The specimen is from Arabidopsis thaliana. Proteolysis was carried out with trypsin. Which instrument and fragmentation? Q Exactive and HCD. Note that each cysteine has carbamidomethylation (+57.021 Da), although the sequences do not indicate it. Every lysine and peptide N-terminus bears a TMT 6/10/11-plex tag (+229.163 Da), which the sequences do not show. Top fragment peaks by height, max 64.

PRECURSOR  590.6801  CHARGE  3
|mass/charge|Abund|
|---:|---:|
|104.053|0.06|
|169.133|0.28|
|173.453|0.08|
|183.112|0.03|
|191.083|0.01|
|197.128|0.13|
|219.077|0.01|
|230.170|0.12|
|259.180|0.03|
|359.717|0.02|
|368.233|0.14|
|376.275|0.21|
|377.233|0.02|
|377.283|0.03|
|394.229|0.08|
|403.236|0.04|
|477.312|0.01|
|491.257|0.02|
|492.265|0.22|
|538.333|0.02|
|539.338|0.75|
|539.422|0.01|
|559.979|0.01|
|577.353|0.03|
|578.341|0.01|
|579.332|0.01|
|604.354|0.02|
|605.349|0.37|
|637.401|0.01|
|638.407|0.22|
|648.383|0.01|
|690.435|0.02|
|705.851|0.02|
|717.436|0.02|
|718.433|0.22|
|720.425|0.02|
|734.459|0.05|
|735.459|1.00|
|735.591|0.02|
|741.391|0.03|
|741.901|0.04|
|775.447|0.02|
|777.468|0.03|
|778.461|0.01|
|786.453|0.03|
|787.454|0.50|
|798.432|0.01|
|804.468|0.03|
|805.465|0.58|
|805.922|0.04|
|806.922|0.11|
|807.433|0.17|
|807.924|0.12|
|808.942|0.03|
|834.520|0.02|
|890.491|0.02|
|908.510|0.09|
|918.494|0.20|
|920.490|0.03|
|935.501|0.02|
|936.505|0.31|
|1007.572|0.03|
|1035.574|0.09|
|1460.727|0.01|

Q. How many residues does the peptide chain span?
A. Residue count: 11.

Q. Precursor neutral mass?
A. 1769.018 Da [(m/z − 1.00728) × 3].

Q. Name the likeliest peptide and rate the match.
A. FDIISMVPVYK
Certainty: high, 99%
Next best: nothing close

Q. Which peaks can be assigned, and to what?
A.
mz,ion
104.05,Imm-M
169.13,int. VP-28
191.08,int. SM-28
197.13,int. VP
219.08,int. SM
230.17,whole tag
359.72,y4-17(2+)
368.23,y4(2+)
376.28,y1
492.27,b2
539.34,y2
577.35,a3
605.35,b3
638.41,y3
690.44,a4
718.43,b4
735.46,y4
777.47,a5
787.45,b5-18
805.47,b5
834.52,y5
908.51,a6
918.49,b6-18
936.51,b6
1007.57,a7
1035.57,b7

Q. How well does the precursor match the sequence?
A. Calculated m/z 590.6807 implies an error of -1.0 ppm.

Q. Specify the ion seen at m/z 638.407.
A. The ion observed at m/z 638.407 is y3. It represents the last 3 residues (VYK), charge 1+.